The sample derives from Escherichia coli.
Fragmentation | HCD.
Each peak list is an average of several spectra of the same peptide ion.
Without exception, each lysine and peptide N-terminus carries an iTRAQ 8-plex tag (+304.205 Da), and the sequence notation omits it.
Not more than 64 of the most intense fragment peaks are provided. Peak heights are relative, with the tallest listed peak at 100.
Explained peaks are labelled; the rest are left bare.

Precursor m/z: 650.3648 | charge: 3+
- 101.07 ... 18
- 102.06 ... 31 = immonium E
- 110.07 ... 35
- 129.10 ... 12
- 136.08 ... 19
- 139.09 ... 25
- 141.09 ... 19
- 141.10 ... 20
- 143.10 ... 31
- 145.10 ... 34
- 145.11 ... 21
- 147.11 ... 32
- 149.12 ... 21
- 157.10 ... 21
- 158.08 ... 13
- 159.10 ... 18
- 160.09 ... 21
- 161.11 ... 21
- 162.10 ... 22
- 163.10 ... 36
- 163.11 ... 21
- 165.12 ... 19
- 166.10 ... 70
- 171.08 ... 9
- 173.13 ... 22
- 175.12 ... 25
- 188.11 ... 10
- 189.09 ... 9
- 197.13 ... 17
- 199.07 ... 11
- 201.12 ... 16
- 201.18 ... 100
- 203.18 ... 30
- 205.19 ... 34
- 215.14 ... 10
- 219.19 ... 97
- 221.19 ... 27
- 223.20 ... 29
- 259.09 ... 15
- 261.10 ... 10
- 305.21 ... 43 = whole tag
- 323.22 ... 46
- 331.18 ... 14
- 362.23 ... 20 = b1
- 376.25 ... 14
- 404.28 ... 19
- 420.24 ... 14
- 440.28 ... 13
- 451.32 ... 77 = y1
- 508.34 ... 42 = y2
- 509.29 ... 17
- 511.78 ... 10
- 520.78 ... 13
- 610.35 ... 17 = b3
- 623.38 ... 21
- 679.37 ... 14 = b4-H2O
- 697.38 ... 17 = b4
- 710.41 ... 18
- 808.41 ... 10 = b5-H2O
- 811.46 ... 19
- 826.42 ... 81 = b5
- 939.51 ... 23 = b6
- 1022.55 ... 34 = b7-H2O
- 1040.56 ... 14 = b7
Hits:
  GFTSEITVTSNGK, secure, 99%
Elemental formula: C71[13C]14H141N21[15N]2O28
Bonds covered: 8 of 12
Protein: Phosphocarrier protein HPr (ptsH, P0AA04)
Location: 28-40
Taxon: Escherichia coli